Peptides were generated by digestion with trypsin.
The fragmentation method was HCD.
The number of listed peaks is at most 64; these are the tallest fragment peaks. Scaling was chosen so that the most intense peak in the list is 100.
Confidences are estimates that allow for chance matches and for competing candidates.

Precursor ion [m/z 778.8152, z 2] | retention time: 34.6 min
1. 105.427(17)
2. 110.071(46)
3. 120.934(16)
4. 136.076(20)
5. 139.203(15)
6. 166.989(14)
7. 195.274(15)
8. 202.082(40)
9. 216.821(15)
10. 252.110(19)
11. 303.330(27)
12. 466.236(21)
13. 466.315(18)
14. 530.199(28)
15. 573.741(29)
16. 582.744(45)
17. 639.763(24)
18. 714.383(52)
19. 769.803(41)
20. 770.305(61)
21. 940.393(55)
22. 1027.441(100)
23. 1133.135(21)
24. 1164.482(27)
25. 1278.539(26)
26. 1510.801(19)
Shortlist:
- DYNHSTDEEYQR, 90%
Modifications: none
Elemental formula: C64H89N19O27
Monoisotopic mass: 1555.6175 Da
Bonds covered: 5 of 11
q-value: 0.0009
Precursor neutral mass: 1555.616 Da
Assignments: y3 (466.236) | y7 (940.393) | y8 (1027.441) | y9 (1164.482) | y9++ (582.744) | y10 (1278.539) | y10++ (639.763) | b4 (530.199) | y9-H2O++ (573.741) | precursor-H2O++ (769.803) | precursor-NH3++ (770.305) | imm. H (110.071) | imm. Y (136.076)